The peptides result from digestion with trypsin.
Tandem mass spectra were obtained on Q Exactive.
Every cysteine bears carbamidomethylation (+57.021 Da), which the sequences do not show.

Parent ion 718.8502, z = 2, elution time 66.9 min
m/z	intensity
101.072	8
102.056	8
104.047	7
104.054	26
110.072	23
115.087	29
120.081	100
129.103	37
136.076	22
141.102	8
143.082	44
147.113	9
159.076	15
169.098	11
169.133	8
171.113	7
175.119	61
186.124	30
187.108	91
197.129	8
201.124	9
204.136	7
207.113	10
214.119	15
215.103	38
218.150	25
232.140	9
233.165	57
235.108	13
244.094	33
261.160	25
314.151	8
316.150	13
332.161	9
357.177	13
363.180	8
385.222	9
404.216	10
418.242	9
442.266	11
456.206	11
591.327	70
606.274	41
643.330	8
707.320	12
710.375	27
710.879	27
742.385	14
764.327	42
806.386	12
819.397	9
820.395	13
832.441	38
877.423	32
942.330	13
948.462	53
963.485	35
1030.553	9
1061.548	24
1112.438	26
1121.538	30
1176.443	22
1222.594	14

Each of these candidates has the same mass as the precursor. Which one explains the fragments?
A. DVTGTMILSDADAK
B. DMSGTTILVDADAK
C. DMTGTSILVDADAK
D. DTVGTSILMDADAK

Answer: A
b and y ions matched to peaks: 10 for A, 4 for B, 4 for C and 6 for D.

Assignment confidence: 99%
Peak assignments: a2 = 187.108 | y6 = 606.274 | b2 = 215.103 | y8 = 832.441 | y1-H2O = 129.103 | y9 = 963.485 | y11 = 1121.538 | imm M = 104.054 | y2 = 218.150 | y12 = 1222.594 | b3 = 316.150 | b5-H2O = 456.206 | y4 = 404.216 | y1 = 147.113 | y2-NH3 = 201.124